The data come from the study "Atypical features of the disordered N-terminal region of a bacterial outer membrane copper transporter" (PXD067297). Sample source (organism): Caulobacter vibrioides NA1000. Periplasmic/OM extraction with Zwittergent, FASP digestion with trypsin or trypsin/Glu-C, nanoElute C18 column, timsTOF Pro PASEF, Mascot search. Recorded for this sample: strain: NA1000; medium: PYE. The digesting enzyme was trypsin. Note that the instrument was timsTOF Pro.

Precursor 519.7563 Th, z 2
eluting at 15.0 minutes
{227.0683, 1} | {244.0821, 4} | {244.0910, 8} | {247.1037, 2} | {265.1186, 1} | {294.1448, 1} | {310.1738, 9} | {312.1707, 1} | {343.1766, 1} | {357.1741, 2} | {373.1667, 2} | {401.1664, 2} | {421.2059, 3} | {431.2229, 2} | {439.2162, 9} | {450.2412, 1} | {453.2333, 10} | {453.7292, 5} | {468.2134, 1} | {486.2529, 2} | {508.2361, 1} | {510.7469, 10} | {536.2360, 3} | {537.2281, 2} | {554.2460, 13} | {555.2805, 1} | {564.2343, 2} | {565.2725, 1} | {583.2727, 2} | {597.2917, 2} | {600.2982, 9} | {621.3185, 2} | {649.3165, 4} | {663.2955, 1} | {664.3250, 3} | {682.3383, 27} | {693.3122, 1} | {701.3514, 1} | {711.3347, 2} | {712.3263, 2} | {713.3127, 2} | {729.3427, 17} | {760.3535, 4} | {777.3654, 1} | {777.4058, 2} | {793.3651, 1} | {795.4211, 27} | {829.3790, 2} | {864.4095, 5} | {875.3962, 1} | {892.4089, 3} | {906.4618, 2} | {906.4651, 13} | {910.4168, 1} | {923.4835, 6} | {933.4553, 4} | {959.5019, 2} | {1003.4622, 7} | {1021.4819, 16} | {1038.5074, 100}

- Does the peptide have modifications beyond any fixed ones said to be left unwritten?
  No, none.

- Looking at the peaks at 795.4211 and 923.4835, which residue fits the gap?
  Subtraction gives 128.0624, which matches the residue mass of glutamine (Q) (128.0586).

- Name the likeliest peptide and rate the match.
  DQLKDEYK (0.99)

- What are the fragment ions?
  b_2-NH3 = 227.0683; b_2 = 244.0910; y_2 = 310.1738; b_3 = 357.1741; y_3-H2O = 421.2059; y_3 = 439.2162; y_7-H2O²⁺ = 453.2333; y_7-NH3²⁺ = 453.7292; internal LKDE = 486.2529; precursor-H2O²⁺ = 510.7469; y_4-H2O = 536.2360; y_4-NH3 = 537.2281; y_4 = 554.2460; b_5-NH3 = 583.2727; b_5 = 600.2982; y_5-H2O = 664.3250; y_5 = 682.3383; b_6-H2O = 711.3347; b_6-NH3 = 712.3263; b_6 = 729.3427; y_6-H2O = 777.4058; y_6 = 795.4211; a_7 = 864.4095; b_7 = 892.4089; y_7-NH3 = 906.4618; y_7 = 923.4835; precursor = 1038.5074

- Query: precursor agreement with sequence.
  We calculate m/z 519.7587, so the error is -4.7 ppm.